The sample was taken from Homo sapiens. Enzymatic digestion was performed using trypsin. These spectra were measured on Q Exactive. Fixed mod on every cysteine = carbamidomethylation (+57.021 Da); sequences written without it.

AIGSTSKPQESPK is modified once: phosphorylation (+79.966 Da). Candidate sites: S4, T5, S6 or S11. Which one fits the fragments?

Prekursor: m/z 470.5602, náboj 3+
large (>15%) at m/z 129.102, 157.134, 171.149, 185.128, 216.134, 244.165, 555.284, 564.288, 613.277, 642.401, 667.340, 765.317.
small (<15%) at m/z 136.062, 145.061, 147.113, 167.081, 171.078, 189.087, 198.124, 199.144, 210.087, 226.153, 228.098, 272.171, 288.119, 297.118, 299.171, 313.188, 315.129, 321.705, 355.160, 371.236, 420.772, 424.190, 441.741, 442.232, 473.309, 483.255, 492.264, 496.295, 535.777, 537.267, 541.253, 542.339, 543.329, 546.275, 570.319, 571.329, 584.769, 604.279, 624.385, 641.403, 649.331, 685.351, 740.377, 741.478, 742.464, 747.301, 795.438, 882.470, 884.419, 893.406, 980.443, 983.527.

Checked against y6 at 765.317 and y7 at 893.406: S11 fits, no fit for S6. A modification at S11 accounts for y6 at 765.317, y7 at 893.406 and y8 at 980.443, whereas one at T5 does not. y9 2+ at 541.253, y6 at 765.317 and y8 at 980.443 can be explained by S11 but not by S4. AIGSTSKPQES[+79.9663]PK, modified at S11.

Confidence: 0.99
Annotated peaks: 147.113 (y1), 244.165 (y2), 765.317 (y6), 893.406 (y7), 980.443 (y8), 541.253 (y9 2+), 584.769 (y10 2+), 613.277 (y11 2+), 185.128 (b2), 129.102 (y1-H2O), 226.153 (y2-H2O), 313.188 (y3-H3PO4), 442.232 (y4-H3PO4), 667.340 (y6-H3PO4), 747.301 (y6-H2O), 795.438 (y7-H3PO4), 882.470 (y8-H3PO4), 441.741 (y8-H3PO4 2+), 492.264 (y9-H3PO4 2+), 535.777 (y10-H3PO4 2+), 564.288 (y11-H3PO4 2+), 157.134 (a2), 145.061 (internal GS), 189.087 (internal ST), 198.124 (internal SK-H2O), 216.134 (internal SK), 355.160 (internal PQE), 483.255 (internal KPQE)